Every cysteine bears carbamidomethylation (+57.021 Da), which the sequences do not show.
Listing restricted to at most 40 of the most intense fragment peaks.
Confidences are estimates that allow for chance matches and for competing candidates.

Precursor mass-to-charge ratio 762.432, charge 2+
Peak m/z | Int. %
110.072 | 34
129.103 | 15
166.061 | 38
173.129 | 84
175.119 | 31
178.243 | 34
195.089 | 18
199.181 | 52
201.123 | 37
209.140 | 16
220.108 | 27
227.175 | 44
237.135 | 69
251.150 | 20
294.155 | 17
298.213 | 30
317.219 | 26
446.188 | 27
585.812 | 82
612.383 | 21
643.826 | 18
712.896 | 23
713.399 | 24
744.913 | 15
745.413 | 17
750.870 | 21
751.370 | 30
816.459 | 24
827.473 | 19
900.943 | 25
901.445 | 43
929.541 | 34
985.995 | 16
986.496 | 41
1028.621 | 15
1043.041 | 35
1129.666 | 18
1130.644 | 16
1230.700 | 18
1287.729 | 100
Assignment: VHGTTVIINALTER
How sure: 0.99
Explained intensity: 32%
Backbone bonds with an ion: 7 of 13
Neutral mass: 1522.849 Da
Peptide ends: one end was not made by the enzyme
Order not shown by the fragments: T5-V6, I8-E13
Explained peaks: [(110.072, "Imm-H"), (175.119, "y1"), (209.140, "a2"), (237.135, "b2"), (294.155, "b3"), (712.896, "y13++"), (713.399, "y13++ M+1"), (816.459, "y7"), (929.541, "y8"), (1129.666, "y10"), (1230.700, "y11"), (1287.729, "y12")]

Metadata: This sample is of Moorella thermoacetica ATCC 39073 origin. Experimental condition: strain: ATCC 39073. Digestion of the proteins employed trypsin. Instrument and fragmentation method: Orbitrap Fusion Lumos, HCD.